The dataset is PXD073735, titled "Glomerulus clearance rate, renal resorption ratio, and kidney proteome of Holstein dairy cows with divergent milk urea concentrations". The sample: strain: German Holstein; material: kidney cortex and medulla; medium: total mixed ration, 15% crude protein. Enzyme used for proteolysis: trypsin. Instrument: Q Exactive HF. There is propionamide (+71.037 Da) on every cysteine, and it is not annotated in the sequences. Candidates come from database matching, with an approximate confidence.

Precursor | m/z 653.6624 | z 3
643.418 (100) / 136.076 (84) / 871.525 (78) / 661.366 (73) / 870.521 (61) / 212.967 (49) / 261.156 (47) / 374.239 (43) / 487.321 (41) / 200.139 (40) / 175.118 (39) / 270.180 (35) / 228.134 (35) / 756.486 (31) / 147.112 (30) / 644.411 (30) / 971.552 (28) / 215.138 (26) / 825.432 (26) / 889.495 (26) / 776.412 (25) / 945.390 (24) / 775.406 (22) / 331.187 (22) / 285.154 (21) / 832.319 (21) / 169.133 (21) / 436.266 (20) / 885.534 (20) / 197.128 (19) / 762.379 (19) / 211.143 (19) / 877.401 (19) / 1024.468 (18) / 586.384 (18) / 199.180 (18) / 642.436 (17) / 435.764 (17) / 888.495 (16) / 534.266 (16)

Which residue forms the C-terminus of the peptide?
Lysine (K).

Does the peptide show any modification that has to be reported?
No modification to report.

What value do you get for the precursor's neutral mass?
Neutral mass: 1957.965 Da; formula: (m/z − 1.00728) × 3.

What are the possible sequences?
1) GDEVQCEIEELGVIINK - 99%

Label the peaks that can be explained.
147.112 y1; 261.156 y2; 270.180 int. LGV; 374.239 y3; 487.321 y4; 586.384 y5; 643.418 y6; 756.486 y7; 832.319 b7; 885.534 y8; 945.390 b8

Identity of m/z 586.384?
The ion y5 accounts for m/z 586.384: the last 5 residues (VIINK), charge 1+.

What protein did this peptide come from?
Oxaloacetate tautomerase FAHD2B, mitochondrial (FAHD2B, Q2KIB0), residues 296 to 312 (shared; other genes: 1).